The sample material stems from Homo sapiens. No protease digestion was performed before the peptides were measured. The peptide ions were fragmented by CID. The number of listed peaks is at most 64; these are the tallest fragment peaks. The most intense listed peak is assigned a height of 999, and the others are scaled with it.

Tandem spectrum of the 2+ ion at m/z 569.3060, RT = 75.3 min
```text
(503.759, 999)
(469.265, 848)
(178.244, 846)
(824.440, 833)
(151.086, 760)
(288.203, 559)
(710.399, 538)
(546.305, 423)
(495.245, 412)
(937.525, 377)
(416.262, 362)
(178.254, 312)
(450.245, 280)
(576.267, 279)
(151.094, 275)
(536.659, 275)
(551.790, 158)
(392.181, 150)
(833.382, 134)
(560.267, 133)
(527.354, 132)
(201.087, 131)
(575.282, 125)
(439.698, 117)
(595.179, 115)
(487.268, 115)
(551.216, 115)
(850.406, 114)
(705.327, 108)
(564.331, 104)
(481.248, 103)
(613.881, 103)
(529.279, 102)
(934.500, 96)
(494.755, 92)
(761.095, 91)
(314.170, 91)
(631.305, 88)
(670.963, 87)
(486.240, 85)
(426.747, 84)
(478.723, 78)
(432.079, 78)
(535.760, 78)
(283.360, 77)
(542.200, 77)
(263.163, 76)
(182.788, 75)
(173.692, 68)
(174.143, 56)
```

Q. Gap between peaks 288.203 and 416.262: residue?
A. The peaks are 128.059 apart, matching glutamine (Q) with residue mass 128.059.

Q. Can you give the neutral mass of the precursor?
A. Neutral mass: 1136.597 Da; formula: (m/z − 1.00728) × 2.

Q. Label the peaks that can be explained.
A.
y2 +RI 288.203
y3 +Q 416.262
y5 +FF 710.399
y6 +N 824.440
y7 +L 937.525
y7++ 469.265
b2 +AE 201.087
b3 +L 314.170
b5 +NF 575.282
b7 +FQ 850.406
b8++ +R 503.759
y4-NH3 546.305
b6-NH3 705.327
b7-NH3 833.382
b8-H2O++ 494.755
b8-NH3++ 495.245

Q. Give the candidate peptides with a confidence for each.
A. AELNFFQRI
Certainty: very high
Not ruled out: none found